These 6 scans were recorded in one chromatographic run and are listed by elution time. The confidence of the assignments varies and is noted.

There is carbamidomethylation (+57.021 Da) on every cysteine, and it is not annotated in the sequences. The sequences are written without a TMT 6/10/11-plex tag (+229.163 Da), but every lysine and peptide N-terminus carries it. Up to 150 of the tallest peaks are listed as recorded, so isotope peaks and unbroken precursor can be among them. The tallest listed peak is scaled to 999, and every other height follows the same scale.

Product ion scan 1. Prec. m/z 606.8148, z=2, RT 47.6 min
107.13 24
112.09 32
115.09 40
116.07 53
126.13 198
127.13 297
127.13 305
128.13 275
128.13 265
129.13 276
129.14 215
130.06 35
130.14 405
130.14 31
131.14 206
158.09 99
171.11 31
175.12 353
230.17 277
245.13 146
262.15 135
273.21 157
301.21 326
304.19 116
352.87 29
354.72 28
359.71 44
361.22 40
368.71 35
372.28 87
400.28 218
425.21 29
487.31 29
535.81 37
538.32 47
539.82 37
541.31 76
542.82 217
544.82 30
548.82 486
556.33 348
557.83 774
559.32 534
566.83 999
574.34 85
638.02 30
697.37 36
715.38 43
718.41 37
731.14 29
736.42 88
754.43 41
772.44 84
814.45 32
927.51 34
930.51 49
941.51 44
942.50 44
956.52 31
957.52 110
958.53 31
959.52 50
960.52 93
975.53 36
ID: AVSS[Phospho]PTVSR
Estimated probability: 95%
Close rivals: n/a
Intensity explained: 66%
Taxon: Mus musculus
Order not shown by the fragments: P5-T6
Matched peaks: 112.09 [immonium R-NH3], 126.13 [reporter ion], 127.13 [reporter ion], 127.13 [reporter ion], 128.13 [reporter ion], 128.13 [reporter ion], 129.13 [reporter ion], 129.14 [reporter ion], 130.14 [reporter ion], 130.14 [reporter ion], 131.14 [reporter ion], 158.09 [y1-NH3], 175.12 [y1], 230.17 [intact tag], 245.13 [y2-NH3], 262.15 [y2], 273.21 [a1], 301.21 [b1], 361.22 [y3], 372.28 [a2], 400.28 [b2], 487.31 [b3], 541.31 [y5-H2O], 556.33 [b4-H3PO4], 557.83 [precursor-H3PO4++], 559.32 [y5], 715.38 [y7-H3PO4], 754.43 [b6-H3PO4], 814.45 [y8-H3PO4]

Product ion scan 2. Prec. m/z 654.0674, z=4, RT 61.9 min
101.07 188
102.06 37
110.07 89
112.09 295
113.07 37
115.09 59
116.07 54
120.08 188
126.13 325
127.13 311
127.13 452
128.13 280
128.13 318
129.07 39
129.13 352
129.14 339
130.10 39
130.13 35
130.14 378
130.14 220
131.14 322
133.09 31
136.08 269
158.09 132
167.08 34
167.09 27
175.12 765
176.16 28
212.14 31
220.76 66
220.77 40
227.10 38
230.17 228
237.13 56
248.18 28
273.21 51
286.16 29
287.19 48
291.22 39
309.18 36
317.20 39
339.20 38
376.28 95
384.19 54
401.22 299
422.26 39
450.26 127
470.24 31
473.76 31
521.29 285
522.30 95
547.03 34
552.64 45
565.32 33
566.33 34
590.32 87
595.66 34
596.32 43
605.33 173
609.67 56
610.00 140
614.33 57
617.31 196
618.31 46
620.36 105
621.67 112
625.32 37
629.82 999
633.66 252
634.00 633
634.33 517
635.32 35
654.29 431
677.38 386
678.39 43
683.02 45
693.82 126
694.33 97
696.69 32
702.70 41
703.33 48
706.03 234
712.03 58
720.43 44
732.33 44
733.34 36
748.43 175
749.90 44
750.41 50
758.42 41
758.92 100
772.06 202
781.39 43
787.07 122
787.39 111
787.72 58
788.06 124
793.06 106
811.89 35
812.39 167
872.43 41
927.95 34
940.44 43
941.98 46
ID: GYAVGAQPRPSANREDFS[Phospho]PER
Estimated probability: 99%
Close rivals: n/a
Intensity explained: 58%
Taxon: Mus musculus
Order not shown by the fragments: Q7-R9, P10-N13, R14-D16, F17-S18, P19-E20
Matched peaks: 101.07 [immonium Q], 102.06 [immonium E], 112.09 [immonium R-NH3], 120.08 [immonium F], 126.13 [reporter ion], 127.13 [reporter ion], 127.13 [reporter ion], 128.13 [reporter ion], 128.13 [reporter ion], 129.07 [GA internal], 129.13 [reporter ion], 129.14 [reporter ion], 130.13 [reporter ion], 130.14 [reporter ion], 130.14 [reporter ion], 131.14 [reporter ion], 136.08 [immonium Y], 158.09 [y1-NH3], 175.12 [y1], 227.10 [PE internal], 230.17 [intact tag], 286.16 [y2-H2O], 287.19 [b1], 384.19 [y3-NH3], 401.22 [y3], 422.26 [a2], 450.26 [b2], 470.24 [y4-H3PO4], 521.29 [b3], 522.30 [b3 isotope], 565.32 [b9++], 605.33 [b10-NH3++], 617.31 [y5-H3PO4], 618.31 [y5-H3PO4 isotope], 620.36 [b4], 633.66 [b16+++], 677.38 [b5], 678.39 [b5 isotope], 693.82 [y12-H3PO4++], 694.33 [y12-H3PO4++ isotope], 720.43 [a6], 732.33 [y6-H3PO4], 733.34 [y6-H3PO4 isotope], 748.43 [b6], 749.90 [b13++], 750.41 [b13++ isotope]

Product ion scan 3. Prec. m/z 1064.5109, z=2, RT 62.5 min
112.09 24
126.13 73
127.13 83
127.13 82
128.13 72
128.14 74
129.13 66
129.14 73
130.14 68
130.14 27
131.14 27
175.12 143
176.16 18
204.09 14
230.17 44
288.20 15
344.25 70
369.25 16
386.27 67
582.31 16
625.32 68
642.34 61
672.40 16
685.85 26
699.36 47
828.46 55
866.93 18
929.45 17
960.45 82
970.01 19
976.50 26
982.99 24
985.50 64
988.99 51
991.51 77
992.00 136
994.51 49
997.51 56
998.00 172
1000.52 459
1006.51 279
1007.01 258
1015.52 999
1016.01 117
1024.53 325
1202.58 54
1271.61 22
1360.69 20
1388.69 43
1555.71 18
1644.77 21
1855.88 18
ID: RASQSS[Phospho]LESSSGPPCIR
Estimated probability: 90%
Close rivals: RASQS[Phospho]SLESSSGPPCIR 10%
The fragments leave the site open.
Intensity explained: 50%
Taxon: Mus musculus
Order not shown by the fragments: A2-Q4, S5-S6, L7-E8, P13-C15
Matched peaks, assuming the first: 112.09 [immonium R-NH3], 126.13 [reporter ion], 127.13 [reporter ion], 127.13 [reporter ion], 128.13 [reporter ion], 128.14 [reporter ion], 129.13 [reporter ion], 129.14 [reporter ion], 130.14 [reporter ion], 130.14 [reporter ion], 131.14 [reporter ion], 175.12 [y1], 230.17 [intact tag], 288.20 [y2], 386.27 [b1], 625.32 [y5-NH3], 642.34 [y5], 672.40 [b4], 699.36 [y6], 828.46 [b6-H3PO4], 960.45 [y9], 1015.52 [precursor-H3PO4++], 1202.58 [y11], 1271.61 [y12-H3PO4], 1388.69 [b12-H3PO4], 1644.77 [y16-H3PO4]

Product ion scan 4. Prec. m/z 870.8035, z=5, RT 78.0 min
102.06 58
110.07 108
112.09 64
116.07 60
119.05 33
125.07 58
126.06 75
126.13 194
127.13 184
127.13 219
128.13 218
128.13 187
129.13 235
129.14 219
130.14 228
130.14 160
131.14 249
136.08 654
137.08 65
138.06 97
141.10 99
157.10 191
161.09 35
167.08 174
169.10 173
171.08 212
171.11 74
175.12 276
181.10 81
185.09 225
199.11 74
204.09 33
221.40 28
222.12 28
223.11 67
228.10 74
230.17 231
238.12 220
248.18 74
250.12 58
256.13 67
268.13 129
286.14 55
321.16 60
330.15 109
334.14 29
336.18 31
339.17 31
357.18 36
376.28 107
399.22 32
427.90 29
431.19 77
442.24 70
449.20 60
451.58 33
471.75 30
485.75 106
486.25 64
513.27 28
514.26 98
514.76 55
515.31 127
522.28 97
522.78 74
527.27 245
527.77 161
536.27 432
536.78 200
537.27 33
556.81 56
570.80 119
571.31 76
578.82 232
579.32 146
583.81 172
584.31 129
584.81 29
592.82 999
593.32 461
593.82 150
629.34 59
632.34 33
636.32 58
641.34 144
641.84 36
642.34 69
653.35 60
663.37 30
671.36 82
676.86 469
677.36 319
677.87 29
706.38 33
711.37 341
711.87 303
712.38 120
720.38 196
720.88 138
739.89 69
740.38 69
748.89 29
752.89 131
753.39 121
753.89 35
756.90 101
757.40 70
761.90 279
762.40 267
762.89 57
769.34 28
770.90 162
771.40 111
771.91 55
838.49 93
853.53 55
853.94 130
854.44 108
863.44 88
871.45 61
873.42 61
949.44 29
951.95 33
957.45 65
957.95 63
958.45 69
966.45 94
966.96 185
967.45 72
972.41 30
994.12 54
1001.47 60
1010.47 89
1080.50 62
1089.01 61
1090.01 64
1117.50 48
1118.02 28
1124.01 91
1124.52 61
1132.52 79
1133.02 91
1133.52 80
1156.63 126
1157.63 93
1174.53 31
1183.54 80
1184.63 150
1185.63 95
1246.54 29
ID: SRGEHSSTLPASTPSYTSGTSPTSLSSLEEDSDSS[Phospho]PSRR
Estimated probability: 65%
Close rivals: SRGEHSSTLPASTPSYTSGTSPTSLSSLEEDSDS[Phospho]SPSRR 20%
The fragments leave the site open.
Taxon: Mus musculus
Matched peaks, assuming the first: 102.06 [immonium E], 110.07 [immonium H], 112.09 [immonium R-NH3], 126.13 [reporter ion], 127.13 [reporter ion], 127.13 [reporter ion], 128.13 [reporter ion], 128.13 [reporter ion], 129.13 [reporter ion], 129.14 [reporter ion], 130.14 [reporter ion], 130.14 [reporter ion], 131.14 [reporter ion], 136.08 [immonium Y], 137.08 [immonium Y isotope], 141.10 [PA-CO internal], 157.10 [PS-CO internal], 167.08 [PS-H2O internal], 169.10 [PA internal], 171.11 [TP-CO internal], 175.12 [y1], 181.10 [TP-H2O internal], 185.09 [PS internal], 199.11 [TP internal], 230.17 [intact tag], 238.12 [PAS-H2O internal], 256.13 [PAS internal], 268.13 [STP-H2O internal], 286.14 [STP internal], 336.18 [y6-H3PO4++], 357.18 [PAST internal], 427.90 [b10+++], 442.24 [b6++], 449.20 [TPSY internal], 451.58 [b11+++], 485.75 [b7++], 486.25 [PTSLS internal], 515.31 [y4], 527.27 [b8-H2O++], 527.77 [b8-H2O++ isotope], 536.27 [b8++], 536.78 [b8++ isotope], 537.27 [b8++ 2nd isotope], 583.81 [b9-H2O++], 584.31 [b9-H2O++ isotope], 584.81 [b9-H2O++ 2nd isotope], 592.82 [b9++], 593.32 [b9++ isotope], 593.82 [b9++ 2nd isotope], 632.34 [b10-H2O++], 641.34 [b10++], 641.84 [b10++ isotope], 671.36 [y6-H3PO4], 676.86 [b11++], 677.36 [b11++ isotope], 677.87 [b11++ 2nd isotope], 711.37 [b12-H2O++], 711.87 [b12-H2O++ isotope], 712.38 [b12-H2O++ 2nd isotope], 720.38 [b12++], 720.88 [b12++ isotope], 761.90 [b13-H2O++], 762.40 [b13-H2O++ isotope], 762.89 [b13-H2O++ 2nd isotope], 769.34 [y6], 770.90 [b13++], 771.40 [b13++ isotope], 771.91 [b13++ 2nd isotope], 853.94 [b15-H2O++], 854.44 [b15-H2O++ isotope], 873.42 [y8-H3PO4], 966.45 [y18-H3PO4++], 966.96 [y18-H3PO4++ isotope], 967.45 [y18-H3PO4++ 2nd isotope], 1089.01 [y21-H3PO4++], 1117.50 [y10-H3PO4], 1132.52 [y22-H3PO4++], 1133.02 [y22-H3PO4++ isotope], 1133.52 [y22-H3PO4++ 2nd isotope], 1156.63 [a9], 1157.63 [a9 isotope], 1184.63 [b9], 1185.63 [b9 isotope], 1246.54 [y11-H3PO4]

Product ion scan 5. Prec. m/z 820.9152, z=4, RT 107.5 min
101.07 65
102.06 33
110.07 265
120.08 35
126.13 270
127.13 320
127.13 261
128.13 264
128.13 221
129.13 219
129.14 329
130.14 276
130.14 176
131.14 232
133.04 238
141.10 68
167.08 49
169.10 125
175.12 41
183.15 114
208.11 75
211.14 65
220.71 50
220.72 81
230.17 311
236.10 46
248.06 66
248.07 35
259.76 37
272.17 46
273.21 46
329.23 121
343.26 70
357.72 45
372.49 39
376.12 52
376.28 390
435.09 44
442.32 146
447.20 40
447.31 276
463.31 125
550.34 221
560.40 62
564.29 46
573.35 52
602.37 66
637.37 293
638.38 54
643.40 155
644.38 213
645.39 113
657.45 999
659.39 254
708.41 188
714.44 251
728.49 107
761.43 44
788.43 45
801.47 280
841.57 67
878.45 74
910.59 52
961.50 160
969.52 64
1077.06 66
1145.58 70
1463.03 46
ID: LTEAPSCSVSISHVGPIADSS[Phospho]PAASSSK
Estimated probability: 35%
Close rivals: LTEAPS[Phospho]CSVSISHVGPIADSSPAASSSK 15%; LTEAPSCSVSISHVGPIADS[Phospho]SPAASSSK 10%; LTEAPSCSVSIS[Phospho]HVGPIADSSPAASSSK 10%
The fragments leave the site open.
Matched peaks, assuming the first: 102.06 [immonium E], 110.07 [immonium H], 126.13 [reporter ion], 127.13 [reporter ion], 127.13 [reporter ion], 128.13 [reporter ion], 128.13 [reporter ion], 129.13 [reporter ion], 129.14 [reporter ion], 130.14 [reporter ion], 130.14 [reporter ion], 131.14 [reporter ion], 133.04 [immonium C(cam)], 230.17 [intact tag], 343.26 [b1], 376.28 [y1], 463.31 [y2], 550.34 [y3], 573.35 [b3], 637.37 [y4], 638.38 [y4 isotope], 644.38 [b4], 645.39 [b4 isotope], 708.41 [y5]

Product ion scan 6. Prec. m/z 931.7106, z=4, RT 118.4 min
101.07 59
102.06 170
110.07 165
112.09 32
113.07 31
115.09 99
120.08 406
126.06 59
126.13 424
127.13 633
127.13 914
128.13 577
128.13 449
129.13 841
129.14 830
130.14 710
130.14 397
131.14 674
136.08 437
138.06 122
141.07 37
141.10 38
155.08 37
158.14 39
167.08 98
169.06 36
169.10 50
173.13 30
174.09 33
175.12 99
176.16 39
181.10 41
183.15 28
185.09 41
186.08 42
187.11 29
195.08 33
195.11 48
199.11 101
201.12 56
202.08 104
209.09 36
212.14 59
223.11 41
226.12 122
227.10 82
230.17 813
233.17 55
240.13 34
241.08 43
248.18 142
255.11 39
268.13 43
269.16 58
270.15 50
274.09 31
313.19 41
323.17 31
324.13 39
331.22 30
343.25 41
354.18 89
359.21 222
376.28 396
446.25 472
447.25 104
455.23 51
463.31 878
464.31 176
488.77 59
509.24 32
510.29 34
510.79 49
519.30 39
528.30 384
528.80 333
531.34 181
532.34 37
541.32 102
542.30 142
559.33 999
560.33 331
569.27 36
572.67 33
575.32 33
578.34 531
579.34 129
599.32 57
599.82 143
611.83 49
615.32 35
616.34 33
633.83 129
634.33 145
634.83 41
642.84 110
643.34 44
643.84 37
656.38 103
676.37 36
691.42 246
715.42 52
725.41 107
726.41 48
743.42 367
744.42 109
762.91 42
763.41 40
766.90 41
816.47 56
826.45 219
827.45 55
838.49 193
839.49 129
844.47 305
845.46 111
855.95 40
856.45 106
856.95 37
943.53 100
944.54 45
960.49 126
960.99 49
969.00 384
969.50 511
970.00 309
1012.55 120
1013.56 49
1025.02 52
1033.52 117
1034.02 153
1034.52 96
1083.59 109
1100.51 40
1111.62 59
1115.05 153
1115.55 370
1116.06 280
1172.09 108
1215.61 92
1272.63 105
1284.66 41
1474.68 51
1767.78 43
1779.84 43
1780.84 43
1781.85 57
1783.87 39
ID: ESLPSTVS[Phospho]ANSLYEPEGERQESSVFLDSK
Estimated probability: 98%
Close rivals: n/a
Intensity explained: 80%
Taxon: Mus musculus
Order not shown by the fragments: S8-L12, P15-E16, G17-E18, R19-E21, S22-V24
Matched peaks: 101.07 [immonium Q], 102.06 [immonium E], 112.09 [immonium R-NH3], 120.08 [immonium F], 126.13 [reporter ion], 127.13 [reporter ion], 127.13 [reporter ion], 128.13 [reporter ion], 128.13 [reporter ion], 129.13 [reporter ion], 129.14 [reporter ion], 130.14 [reporter ion], 130.14 [reporter ion], 131.14 [reporter ion], 136.08 [immonium Y], 167.08 [PS-H2O internal], 169.10 [SV-H2O internal], 173.13 [SL-CO internal], 174.09 [NS-CO internal], 185.09 [PS internal], 187.11 [SV internal], 199.11 [EP-CO internal], 201.12 [SL internal], 202.08 [NS internal], 209.09 [EP-H2O internal], 227.10 [EP internal], 230.17 [intact tag], 331.22 [a1], 359.21 [b1], 376.28 [y1], 446.25 [b2], 447.25 [b2 isotope], 463.31 [y2], 464.31 [y2 isotope], 531.34 [a3], 532.34 [a3 isotope], 541.32 [b3-H2O], 559.33 [b3], 560.33 [b3 isotope], 569.27 [PEGER internal], 578.34 [y3], 579.34 [y3 isotope], 611.83 [y9-H2O++], 656.38 [b4], 691.42 [y4], 715.42 [a5], 725.41 [b5-H2O], 726.41 [b5-H2O isotope], 743.42 [b5], 744.42 [b5 isotope], 762.91 [y11++], 763.41 [y11++ isotope], 816.47 [a6], 826.45 [b6-H2O], 827.45 [b6-H2O isotope], 838.49 [y5], 839.49 [y5 isotope], 844.47 [b6], 845.46 [b6 isotope], 855.95 [y13++], 943.53 [b7], 944.54 [b7 isotope], 960.49 [y15-NH3++], 960.99 [y15-NH3++ isotope], 969.00 [y15++], 969.50 [y15++ isotope], 970.00 [y15++ 2nd isotope], 1012.55 [b8-H3PO4], 1013.56 [b8-H3PO4 isotope], 1033.52 [y16++], 1034.02 [y16++ isotope], 1034.52 [y16++ 2nd isotope], 1083.59 [b9-H3PO4], 1111.62 [y8], 1115.05 [y17++], 1115.55 [y17++ isotope], 1116.06 [y17++ 2nd isotope], 1284.66 [b11-H3PO4]

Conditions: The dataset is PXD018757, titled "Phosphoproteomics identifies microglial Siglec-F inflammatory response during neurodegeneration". Sample source (organism): Mus musculus. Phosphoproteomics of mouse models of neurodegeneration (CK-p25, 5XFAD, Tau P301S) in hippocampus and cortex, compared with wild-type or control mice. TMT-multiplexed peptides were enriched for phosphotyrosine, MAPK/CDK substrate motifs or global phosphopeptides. The sample: method: TMT labelled, phosphopeptide enrichment, LC-MS/MS. The enzyme used for digestion was trypsin. Fragmentation was done with HCD.